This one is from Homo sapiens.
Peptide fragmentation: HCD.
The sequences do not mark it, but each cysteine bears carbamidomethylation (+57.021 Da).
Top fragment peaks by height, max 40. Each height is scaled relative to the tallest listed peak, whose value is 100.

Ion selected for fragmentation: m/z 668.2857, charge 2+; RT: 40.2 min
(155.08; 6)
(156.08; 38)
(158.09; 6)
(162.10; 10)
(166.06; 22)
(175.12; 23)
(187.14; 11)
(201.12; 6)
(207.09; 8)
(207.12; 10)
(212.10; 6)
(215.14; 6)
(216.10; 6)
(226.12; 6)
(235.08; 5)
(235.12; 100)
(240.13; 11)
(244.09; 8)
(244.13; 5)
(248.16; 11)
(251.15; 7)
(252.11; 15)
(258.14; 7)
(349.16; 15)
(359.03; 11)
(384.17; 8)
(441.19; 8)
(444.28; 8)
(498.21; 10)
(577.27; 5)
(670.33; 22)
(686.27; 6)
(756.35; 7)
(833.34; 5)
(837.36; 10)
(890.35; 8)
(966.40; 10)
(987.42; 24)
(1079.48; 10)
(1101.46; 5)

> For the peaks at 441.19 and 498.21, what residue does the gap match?
The observed gap, 57.02, agrees with the residue mass of glycine (G), 57.02.

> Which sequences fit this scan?
PHNPGFGMGGPMH [probable, 90%]

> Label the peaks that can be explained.
internal PG at 155.08, y(1) at 156.08, a(2) at 207.12, internal NP at 212.10, b(2) at 235.12, internal HN at 252.11, b(3) at 349.16, y(3) at 384.17, y(4) at 441.19, y(5) at 498.21, y(7) at 686.27, y(8) at 833.34, y(9) at 890.35, y(10) at 987.42, y(11) at 1101.46

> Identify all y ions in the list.
y1, y3, y4, y5, y7, y8, y9, y10 and y11.

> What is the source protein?
Interleukin enhancer-binding factor 3 (ILF3, Q12906), residues 618 to 630.

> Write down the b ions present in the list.
b2 and b3.

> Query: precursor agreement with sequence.
We calculate m/z 668.2897, so the error is -6.0 ppm.